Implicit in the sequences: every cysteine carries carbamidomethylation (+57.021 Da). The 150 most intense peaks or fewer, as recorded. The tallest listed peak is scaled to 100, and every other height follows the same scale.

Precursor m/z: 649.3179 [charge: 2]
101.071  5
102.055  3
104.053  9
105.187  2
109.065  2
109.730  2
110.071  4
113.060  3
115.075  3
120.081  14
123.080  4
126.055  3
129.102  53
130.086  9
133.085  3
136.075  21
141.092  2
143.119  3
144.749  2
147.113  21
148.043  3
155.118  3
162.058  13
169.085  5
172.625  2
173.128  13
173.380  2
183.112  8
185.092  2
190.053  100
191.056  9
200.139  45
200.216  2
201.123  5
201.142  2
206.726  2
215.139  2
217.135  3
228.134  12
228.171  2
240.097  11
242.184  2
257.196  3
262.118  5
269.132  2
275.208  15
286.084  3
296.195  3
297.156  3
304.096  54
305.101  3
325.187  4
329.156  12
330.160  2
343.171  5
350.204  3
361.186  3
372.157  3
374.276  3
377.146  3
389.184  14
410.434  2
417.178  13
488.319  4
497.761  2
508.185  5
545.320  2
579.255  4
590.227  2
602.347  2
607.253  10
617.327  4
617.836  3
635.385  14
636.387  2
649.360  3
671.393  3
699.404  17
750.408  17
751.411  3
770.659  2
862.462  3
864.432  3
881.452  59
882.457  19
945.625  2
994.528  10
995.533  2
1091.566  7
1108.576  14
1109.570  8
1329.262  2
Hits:
1) [Acetyl]-M[Oxidation]NIMDFNVKK: 0.99
Modified residues: acetylation on the N-terminus and oxidation on M1 | Elemental formula: C56H92N14O17S2 | Calculated mass: 1296.6206 Da | Precursor mass error: +0.5 ppm | Neutral mass: 1296.621 Da | Residues whose order the peaks leave open: none
Peaks accounted for:
ion	m/z
y1+	147.113
y2+	275.208
y3+	374.276
y4+	488.319
y5+	635.385
y6+	750.408
y7+	881.452
y8+	994.528
y9+	1108.576
b1+	190.053
b2+	304.096
b3+	417.178
y1-H2O+	129.102
y1-NH3+	130.086
y2-H2O+	257.196
y7-NH3+	864.432
b2-CH4SO+	240.097
b2-H2O+	286.084
a1+	162.058
a3+	389.184
int(NI-CO)	200.139
int(NI)	228.134
int(VK)	228.171
int(FN)	262.118
int(FNV)	361.186
int(DFN)	377.146
int(MDFN)	508.185
immonium M	104.053
immonium F	120.081
b1+ iso1	191.056
int(NI-CO) iso1	201.142
b2+ iso1	305.101
y5+ iso1	636.387
y6+ iso1	751.411
y7+ iso1	882.457
y8+ iso1	995.533
y9+ iso1	1109.570

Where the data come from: Organism: Homo sapiens. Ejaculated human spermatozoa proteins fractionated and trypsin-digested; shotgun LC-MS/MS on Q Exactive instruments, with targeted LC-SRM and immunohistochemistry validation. Sample conditions: material: ejaculated spermatozoa. The proteins had been digested by trypsin. Spectra were acquired by HCD fragmentation.